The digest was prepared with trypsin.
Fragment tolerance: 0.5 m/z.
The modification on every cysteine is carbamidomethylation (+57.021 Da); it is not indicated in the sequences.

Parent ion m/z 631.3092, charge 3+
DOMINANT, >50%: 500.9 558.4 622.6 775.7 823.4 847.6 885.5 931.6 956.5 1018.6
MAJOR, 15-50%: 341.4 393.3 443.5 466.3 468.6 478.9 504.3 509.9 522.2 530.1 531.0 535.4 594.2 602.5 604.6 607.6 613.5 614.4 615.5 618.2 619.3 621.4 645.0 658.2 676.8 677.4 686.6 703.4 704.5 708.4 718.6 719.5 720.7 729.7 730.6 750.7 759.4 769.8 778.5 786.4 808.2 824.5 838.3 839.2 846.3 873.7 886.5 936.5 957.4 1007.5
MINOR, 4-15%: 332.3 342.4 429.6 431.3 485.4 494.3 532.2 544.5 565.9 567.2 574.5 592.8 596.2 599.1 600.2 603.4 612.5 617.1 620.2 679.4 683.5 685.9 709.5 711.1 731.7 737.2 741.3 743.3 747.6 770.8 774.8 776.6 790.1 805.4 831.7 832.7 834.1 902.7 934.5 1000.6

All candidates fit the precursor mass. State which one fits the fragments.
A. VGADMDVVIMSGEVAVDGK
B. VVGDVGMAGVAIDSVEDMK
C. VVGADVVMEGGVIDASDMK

Which one? B, VVGDVGMAGVAIDSVEDMK.

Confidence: 99%
Peak identities:
- 393.3: y3
- 443.5: b10^2
- 478.9: b11^2
- 504.3: y9^2 or y4-H2O
- 522.2: y4
- 535.4: b12^2
- 621.4: y5
- 683.5: y13^2
- 685.9: b15^2
- 708.4: y6
- 709.5: y6 13C
- 750.7: b16^2
- 786.4: b9
- 808.2: b17^2
- 823.4: y7
- 824.5: y7 13C
- 847.6: y17^2
- 873.7: b18^2
- 885.5: b10
- 886.5: b10 13C
- 936.5: y8
- 956.5: b11
- 957.4: b11 13C
- 1007.5: y9